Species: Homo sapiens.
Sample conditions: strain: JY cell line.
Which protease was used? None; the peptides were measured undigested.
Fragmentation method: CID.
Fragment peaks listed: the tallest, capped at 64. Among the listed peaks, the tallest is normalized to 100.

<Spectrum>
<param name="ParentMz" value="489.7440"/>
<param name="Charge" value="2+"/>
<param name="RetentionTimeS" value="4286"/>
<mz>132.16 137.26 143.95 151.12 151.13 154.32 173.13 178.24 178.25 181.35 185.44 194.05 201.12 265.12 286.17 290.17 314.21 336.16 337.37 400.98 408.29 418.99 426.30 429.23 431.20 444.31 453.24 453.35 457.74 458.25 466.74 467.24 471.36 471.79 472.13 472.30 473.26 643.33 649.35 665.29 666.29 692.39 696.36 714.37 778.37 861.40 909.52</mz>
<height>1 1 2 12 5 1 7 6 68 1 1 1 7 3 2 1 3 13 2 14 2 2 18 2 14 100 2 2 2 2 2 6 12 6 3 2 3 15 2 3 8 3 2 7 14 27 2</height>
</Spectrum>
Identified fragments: 265.12 is y2, 336.16 is y3, 665.29 is y6, 778.37 is y7, 201.12 is b2, 314.21 is b3, 429.23 is b4, 643.33 is b6, 714.37 is b7, 861.40 is b8, 696.36 is b7-H2O, 173.13 is a2, 457.74 is prec-CH4SO++, 458.25 is prec-CH4SO++ 13C
Peptide: SILDDVAM[Oxidation]V (firm, 99%)
Modified residues: oxidation on M8
Formula: C41H71N9O16S
Calculated monoisotopic mass: 977.4739 Da
Precursor error: -0.5 ppm
Cleavages seen: 6 of 8
Protein match: RNA-binding protein 25 (RBM25, P49756)